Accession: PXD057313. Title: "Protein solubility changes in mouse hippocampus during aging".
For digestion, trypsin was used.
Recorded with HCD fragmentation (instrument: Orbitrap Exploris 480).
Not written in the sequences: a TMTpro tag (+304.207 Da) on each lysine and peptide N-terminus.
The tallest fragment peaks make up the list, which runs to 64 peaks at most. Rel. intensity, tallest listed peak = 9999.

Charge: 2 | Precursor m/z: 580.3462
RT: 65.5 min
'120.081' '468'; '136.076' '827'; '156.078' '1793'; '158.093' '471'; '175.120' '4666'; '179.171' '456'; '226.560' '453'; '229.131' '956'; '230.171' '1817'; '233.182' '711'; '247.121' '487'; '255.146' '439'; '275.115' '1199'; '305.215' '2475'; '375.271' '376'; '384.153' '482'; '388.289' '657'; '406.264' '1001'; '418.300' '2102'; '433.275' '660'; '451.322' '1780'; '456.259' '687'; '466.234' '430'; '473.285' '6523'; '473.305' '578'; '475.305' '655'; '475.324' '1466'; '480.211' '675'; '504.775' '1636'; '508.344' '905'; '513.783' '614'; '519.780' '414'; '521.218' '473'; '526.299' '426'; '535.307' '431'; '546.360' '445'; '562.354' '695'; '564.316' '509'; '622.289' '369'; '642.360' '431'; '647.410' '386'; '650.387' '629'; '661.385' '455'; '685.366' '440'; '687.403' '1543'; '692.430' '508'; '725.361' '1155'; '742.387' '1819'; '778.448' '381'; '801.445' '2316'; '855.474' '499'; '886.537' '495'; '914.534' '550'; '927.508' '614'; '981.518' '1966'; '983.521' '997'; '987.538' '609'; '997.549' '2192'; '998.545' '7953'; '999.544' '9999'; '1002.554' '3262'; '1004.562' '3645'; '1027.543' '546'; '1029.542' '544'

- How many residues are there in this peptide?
  The peptide has 8 residues.

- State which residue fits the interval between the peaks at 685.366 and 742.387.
  The distance between the peaks is 57.021, which fits the residue mass of glycine (G), 57.021.

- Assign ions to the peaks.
  175.120 (y1 +R) | 473.285 (y4 +NLA) | 685.366 (y6 +PD) | 742.387 (y7 +G) | 418.300 (b1 +L) | 475.324 (b2 +G) | 687.403 (b4 +PD) | 801.445 (b5 +N) | 914.534 (b6 +L) | 158.093 (y1-NH3) | 229.131 (y2-NH3) | 456.259 (y4-NH3) | 725.361 (y7-NH3) | 886.537 (a6) | 384.153 (GPDN internal) | 305.215 (whole tag)

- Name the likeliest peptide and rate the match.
  1. LGPDNLAR [secure, 99%]